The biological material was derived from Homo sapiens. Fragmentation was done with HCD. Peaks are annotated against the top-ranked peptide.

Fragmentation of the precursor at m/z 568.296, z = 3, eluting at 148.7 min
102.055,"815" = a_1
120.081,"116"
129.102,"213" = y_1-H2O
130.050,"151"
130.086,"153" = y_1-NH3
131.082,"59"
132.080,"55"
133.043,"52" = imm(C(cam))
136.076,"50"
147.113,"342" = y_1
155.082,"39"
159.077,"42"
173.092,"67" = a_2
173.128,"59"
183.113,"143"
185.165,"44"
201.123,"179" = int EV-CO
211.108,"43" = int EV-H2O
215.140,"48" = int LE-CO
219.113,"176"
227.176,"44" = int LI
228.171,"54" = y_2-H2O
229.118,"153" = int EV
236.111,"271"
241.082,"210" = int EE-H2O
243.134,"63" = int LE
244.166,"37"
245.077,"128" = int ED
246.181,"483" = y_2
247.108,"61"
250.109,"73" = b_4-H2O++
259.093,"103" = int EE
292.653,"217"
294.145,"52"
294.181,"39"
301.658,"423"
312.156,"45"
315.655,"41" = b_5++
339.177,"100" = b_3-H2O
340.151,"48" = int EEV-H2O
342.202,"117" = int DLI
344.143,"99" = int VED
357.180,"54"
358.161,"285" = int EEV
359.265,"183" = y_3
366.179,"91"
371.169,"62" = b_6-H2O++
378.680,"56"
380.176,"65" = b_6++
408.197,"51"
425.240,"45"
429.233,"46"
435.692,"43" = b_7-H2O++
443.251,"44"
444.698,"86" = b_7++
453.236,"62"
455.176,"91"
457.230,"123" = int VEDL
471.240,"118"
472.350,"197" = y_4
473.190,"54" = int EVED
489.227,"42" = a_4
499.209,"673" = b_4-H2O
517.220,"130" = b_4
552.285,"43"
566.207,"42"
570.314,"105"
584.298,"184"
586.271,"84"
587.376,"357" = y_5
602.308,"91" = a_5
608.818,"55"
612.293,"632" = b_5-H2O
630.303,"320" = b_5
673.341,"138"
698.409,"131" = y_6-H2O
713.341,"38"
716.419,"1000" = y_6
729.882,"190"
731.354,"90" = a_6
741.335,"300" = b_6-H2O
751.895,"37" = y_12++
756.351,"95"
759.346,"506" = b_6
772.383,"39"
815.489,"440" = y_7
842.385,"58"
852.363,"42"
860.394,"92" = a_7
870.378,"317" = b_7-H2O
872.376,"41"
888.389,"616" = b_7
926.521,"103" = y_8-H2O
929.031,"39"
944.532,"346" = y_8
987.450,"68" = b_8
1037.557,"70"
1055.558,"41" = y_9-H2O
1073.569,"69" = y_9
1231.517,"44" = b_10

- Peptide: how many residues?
  It has 14 residues.

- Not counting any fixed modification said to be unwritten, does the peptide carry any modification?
  Yes, this peptide carries carbamidomethylation on C4.

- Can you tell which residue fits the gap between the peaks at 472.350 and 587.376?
  The step is 115.026; aspartate (D) has residue mass 115.027 and matches it.

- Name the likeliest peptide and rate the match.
  EARC(+57.02)LEEVEDLIVK (very high, 99%)

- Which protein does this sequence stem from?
  4-aminobutyrate aminotransferase, mitochondrial (ABAT, P80404), residues 266 to 279.